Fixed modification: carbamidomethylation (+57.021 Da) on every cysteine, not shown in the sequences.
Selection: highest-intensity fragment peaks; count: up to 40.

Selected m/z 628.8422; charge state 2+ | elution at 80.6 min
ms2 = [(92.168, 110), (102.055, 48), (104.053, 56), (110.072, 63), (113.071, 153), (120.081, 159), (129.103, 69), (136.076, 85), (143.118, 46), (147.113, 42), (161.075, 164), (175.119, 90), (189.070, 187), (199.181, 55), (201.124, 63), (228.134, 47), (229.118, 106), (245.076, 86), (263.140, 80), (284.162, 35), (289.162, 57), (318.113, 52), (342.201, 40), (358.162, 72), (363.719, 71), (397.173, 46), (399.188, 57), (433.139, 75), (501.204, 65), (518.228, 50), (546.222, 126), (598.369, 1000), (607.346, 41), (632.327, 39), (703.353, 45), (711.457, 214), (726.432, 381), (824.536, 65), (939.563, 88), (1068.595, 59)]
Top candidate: GMEDLIPLVNR (confidence 0.99)
Mods: none | Theoretical neutral mass: 1255.6595 Da | Error: +8.3 ppm | Share of listed intensity explained: 60% | Cleavages seen: 7 of 10 | Source protein: Dynamin-1 (Dnm1, P39053) | Position in protein: 5-15 | Precursor neutral mass: 1255.670 Da
What each peak is: 175.12: y1 | 289.16: y2 | 598.37: y5 | 711.46: y6 | 824.54: y7 | 939.56: y8 | 189.07: b2 | 318.11: b3 | 433.14: b4 | 546.22: b5 | 161.08: a2 | 518.23: a5 | 201.12: DL-CO internal | 229.12: DL internal | 245.08: ED internal | 342.20: DLI internal | 358.16: EDL internal | 102.06: imm E | 104.05: imm M

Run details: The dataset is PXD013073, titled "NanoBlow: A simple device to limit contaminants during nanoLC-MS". The sample under study is from Mus musculus. Sample details: material: brain tryptic digest; dose: 100 ng peptide injected. The proteins had been digested by trypsin. Acquisition: HCD on Q Exactive.